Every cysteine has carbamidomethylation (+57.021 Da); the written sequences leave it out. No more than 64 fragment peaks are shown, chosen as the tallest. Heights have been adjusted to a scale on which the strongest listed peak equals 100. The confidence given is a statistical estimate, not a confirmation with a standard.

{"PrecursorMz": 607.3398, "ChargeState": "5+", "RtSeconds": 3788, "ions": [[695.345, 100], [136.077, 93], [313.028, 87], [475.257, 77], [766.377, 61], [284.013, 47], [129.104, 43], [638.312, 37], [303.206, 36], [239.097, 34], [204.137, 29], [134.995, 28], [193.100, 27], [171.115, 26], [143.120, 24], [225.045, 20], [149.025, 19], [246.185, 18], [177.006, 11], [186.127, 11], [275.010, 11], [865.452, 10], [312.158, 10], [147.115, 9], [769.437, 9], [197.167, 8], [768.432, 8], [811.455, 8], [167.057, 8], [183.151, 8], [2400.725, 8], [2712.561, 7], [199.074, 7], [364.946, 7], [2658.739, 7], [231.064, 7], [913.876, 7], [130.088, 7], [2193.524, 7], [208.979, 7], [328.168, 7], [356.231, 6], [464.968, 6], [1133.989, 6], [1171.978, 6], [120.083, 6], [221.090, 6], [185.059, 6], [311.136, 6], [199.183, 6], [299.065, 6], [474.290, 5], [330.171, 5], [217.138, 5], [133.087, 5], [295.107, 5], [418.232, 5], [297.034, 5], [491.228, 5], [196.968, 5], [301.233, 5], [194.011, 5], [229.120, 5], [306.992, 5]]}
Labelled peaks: 147.115 = y1 +K, 204.137 = y2 +G, 303.206 = y3 +V, 418.232 = y4 +D, 475.257 = y5 +G, 695.345 = y7 +GY, 766.377 = y8 +A, 865.452 = y9 +V, 330.171 = b3 +ESL, 129.104 = y1-H2O, 130.088 = y1-NH3, 186.127 = y2-H2O, 199.074 = b2-H2O, 312.158 = b3-H2O, 143.120 = internal GI-CO, 171.115 = internal GI, 229.120 = internal ID, 356.231 = internal AGKV, 136.077 = imm. Y
Assignment: ESLIDGIKRATDVMIAGKVAVVAGYGDVGK
Assignment confidence: probable, 90%
Chemical formula: C133H226N36O42S | Theoretical neutral mass: 3031.6376 Da | Error: +8.2 ppm | Bonds covered: 9 of 29 | From protein: Adenosylhomocysteinase (AHCY, P23526) | Observed mass: 3031.663 Da | Stretches of unproven order: E1-L3, I4-V21, G24-Y25

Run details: The sample is from Homo sapiens. The peptides come from proteins digested with trypsin. These are HCD spectra.